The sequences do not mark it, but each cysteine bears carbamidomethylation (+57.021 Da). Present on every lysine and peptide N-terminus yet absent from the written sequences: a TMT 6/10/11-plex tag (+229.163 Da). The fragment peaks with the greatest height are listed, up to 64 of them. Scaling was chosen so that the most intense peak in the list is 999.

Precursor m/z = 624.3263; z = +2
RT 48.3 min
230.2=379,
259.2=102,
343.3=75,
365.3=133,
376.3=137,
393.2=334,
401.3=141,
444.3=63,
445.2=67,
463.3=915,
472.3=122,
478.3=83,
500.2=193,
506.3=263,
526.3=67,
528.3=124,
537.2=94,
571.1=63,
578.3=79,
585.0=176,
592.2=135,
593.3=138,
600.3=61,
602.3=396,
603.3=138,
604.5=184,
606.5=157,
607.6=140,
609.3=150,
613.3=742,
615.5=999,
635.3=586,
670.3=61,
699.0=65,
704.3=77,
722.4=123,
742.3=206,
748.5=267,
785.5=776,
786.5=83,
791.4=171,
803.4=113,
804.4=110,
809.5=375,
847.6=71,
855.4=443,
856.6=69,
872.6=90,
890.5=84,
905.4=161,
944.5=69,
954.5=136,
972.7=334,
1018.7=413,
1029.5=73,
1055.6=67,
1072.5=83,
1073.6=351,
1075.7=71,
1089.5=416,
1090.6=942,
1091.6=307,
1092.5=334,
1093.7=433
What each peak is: 526.3 y4; 613.3 y5 +S; 742.3 y6 +E; 855.4 y7 +I; 393.2 b1 +Y; 506.3 b2 +I; 635.3 b3 +E; 722.4 b4 +S; 809.5 b5 +S; 972.7 b6 +Y; 1073.6 b7 +T; 259.2 y2-NH3; 704.3 b4-H2O; 791.4 b5-H2O; 954.5 b6-H2O; 1055.6 b7-H2O; 365.3 a1; 478.3 a2; 944.5 a6; 615.5 prec-H2O²⁺
ID: YIESSYTR 99%
Chemical formula: C53[13C]4H87N12[15N]O18 | Mass error: -1.3 ppm | Share of listed intensity explained: 38% | Neutral mass: 1246.638 Da | Termini: one end was not made by the enzyme | Order not fixed by the main ion series: none

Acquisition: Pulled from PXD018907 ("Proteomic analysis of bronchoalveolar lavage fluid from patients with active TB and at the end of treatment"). The sample analysed here came from Homo sapiens. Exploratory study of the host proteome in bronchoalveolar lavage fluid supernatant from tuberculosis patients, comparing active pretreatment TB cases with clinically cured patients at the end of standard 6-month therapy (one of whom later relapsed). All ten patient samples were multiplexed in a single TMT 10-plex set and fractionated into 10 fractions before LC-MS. Protease used: trypsin. Precursors were fragmented using CID; instrument: Orbitrap Fusion Lumos. Fragment tolerance: 0.5 m/z.